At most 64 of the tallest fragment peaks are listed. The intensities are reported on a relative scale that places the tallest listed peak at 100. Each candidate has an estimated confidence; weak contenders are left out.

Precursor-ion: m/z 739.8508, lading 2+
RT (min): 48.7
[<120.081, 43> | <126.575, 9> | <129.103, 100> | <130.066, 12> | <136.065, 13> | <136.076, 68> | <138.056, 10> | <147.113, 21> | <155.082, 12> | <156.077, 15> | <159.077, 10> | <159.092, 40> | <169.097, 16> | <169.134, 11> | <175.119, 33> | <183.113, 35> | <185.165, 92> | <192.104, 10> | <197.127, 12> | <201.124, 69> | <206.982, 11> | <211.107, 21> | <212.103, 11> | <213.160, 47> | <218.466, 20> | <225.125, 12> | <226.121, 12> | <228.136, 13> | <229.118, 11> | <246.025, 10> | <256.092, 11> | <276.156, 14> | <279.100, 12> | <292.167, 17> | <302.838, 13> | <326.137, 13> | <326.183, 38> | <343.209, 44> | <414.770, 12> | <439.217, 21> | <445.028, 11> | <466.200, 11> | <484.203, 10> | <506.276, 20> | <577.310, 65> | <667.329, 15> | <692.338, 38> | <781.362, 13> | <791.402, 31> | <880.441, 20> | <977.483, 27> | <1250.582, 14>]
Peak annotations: 136.08: immonium Y | 159.08: int. GT | 159.09: immonium W | 169.10: int. PA | 175.12: y1 | 201.12: a2 | 211.11: b2-H2O | 229.12: b2 | 326.14: b3-H2O | 326.18: y3-NH3 | 343.21: y3 | 484.20: b5-H2O | 506.28: y4 | 577.31: y5 | 692.34: y6 | 791.40: y7 | 977.48: y8 | 1250.58: y11
Proposed peptide: EVDGTWVDAYPAR
Confidence: 0.99
PTMs: none
Chemical formula: C66H95N17O22
Error: +2.2 ppm
Intensity explained: 45%
Backbone bonds with an ion: 8 of 12
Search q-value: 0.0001
Observed mass: 1477.687 Da
Stretches of unproven order: E1-V2, D3-T5, P11-A12

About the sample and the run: Experimental condition: material: conidial surface peptides (trypsin shaving); medium: potato dextrose agar. Cleaved with trypsin. The instrument in this experiment was Q Exactive HF.